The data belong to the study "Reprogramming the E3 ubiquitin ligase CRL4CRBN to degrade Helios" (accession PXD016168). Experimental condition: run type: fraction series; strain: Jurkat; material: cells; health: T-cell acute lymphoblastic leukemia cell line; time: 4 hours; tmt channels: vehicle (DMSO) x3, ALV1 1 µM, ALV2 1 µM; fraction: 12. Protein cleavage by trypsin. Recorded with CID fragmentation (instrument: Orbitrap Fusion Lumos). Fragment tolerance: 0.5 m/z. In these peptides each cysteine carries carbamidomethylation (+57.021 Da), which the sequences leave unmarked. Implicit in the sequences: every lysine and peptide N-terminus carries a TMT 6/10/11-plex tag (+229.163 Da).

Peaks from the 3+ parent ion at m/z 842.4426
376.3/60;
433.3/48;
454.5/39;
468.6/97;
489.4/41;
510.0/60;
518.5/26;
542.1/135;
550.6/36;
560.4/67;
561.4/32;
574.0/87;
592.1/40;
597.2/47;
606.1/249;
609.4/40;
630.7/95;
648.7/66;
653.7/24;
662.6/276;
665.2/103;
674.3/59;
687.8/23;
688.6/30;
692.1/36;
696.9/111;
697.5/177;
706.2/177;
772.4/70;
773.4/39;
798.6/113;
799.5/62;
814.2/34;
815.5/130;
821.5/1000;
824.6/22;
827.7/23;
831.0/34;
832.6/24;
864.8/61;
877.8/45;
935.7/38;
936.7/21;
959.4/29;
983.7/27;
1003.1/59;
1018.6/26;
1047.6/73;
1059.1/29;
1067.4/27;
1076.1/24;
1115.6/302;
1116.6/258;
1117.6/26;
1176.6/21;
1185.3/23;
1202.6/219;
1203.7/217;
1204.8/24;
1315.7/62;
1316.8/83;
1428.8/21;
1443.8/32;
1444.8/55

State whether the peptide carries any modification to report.
Yes. Modification list: oxidation on M8.

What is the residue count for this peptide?
It has 20 residues.

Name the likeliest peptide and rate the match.
IVLAGDHM(+15.99)QLSPFVYSEFAR, 99%

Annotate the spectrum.
1115.6 -> y9, 662.6 -> b10++, 1116.6 -> y9 iso1, 606.1 -> b9++, 1202.6 -> y10, 706.2 -> b11++, 542.1 -> b8++, 798.6 -> b6, 696.9 -> b11-H2O++, 468.6 -> b7++, 772.4 -> y6, 799.5 -> b6 iso1, 1315.7 -> y11, 376.3 -> y3-NH3, 877.8 -> b14++, 609.4 -> y5, 773.4 -> y6 iso1, 935.7 -> b7, 1443.8 -> y12, 1018.6 -> y8, 936.7 -> b7 iso1